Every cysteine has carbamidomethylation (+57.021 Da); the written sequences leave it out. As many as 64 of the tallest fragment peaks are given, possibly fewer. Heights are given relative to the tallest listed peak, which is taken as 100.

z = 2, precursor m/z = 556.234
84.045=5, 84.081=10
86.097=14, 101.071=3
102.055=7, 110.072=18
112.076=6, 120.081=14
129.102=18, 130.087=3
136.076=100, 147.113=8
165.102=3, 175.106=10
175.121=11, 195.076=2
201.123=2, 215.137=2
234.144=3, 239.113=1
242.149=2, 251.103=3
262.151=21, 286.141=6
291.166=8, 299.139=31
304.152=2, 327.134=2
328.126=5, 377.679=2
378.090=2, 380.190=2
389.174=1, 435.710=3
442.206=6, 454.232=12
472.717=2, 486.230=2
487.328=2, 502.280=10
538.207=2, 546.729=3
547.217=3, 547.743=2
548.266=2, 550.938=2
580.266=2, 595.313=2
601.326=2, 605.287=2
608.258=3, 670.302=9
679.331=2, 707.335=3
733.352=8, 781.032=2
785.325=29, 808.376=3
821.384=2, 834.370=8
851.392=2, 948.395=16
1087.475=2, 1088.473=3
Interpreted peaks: 84.081: imm(K-NH3), 129.102: y1-H2O, 130.087: y1-NH3, 136.076: imm(Y), 147.113: y1, 234.144: y2, 291.166: y3, 299.139: a2, 327.134: b2, 454.232: y4, 670.302: y6, 785.325: y7, 948.395: y8
Best hit: YYDTDYGSK 0.99
Mods: none
Molecular formula: C50H66N10O19
Intensity explained: 53%
Organism: Homo sapiens
Stretches of unproven order: T4-D5

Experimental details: Source species: Homo sapiens. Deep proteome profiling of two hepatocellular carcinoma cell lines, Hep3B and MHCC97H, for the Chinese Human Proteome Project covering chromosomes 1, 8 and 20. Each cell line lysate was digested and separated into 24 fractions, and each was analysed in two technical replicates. Sample conditions: run type: fraction series; strain: MHCC97H; material: cells; health: hepatocellular carcinoma; method: Q Exactive, data-dependent LC-MS/MS; fraction: fraction 16. These are HCD spectra.